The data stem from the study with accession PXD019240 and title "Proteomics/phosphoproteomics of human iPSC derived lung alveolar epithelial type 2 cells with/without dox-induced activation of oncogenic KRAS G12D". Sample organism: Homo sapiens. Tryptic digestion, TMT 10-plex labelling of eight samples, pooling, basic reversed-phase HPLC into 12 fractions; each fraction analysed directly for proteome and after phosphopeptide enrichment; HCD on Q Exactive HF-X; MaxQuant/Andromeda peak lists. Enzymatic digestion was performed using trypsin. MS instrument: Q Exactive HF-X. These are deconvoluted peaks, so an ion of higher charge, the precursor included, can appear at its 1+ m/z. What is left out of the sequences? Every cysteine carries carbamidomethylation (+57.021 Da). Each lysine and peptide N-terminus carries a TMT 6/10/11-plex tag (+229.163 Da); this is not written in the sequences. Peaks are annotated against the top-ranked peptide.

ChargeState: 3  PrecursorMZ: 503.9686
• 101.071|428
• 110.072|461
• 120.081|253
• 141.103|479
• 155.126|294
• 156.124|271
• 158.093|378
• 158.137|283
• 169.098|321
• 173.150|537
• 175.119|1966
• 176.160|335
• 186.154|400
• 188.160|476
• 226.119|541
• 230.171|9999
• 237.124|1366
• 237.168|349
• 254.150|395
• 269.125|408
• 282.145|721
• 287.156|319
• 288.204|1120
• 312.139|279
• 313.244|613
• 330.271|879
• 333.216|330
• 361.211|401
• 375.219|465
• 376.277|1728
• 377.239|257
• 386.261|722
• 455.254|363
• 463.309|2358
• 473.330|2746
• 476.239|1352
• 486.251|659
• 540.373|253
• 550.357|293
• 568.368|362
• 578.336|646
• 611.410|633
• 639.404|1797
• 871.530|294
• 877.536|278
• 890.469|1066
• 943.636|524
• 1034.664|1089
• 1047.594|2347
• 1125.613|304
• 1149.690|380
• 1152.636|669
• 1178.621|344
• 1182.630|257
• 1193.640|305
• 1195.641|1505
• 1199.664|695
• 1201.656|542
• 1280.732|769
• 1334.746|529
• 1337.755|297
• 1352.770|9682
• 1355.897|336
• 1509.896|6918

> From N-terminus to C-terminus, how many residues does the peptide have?
Its length is 7 residues.

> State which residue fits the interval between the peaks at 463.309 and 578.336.
For a gap of 115.027, the match is aspartate (D), with residue mass 115.027.

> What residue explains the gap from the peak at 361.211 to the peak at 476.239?
A difference of 115.028 is observed; it matches aspartate (D), residue mass 115.027.

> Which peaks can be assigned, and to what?
230.171 (tag ion) | 1509.896 (precursor) | 463.309 (y2) | 1047.594 (b5) | 376.277 (y1) | 476.239 (b2) | 1034.664 (y5) | 578.336 (y3) | 361.211 (b1) | 1149.690 (y6) | 333.216 (a1)

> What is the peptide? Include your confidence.
  MDKVDSK (confidence 0.98)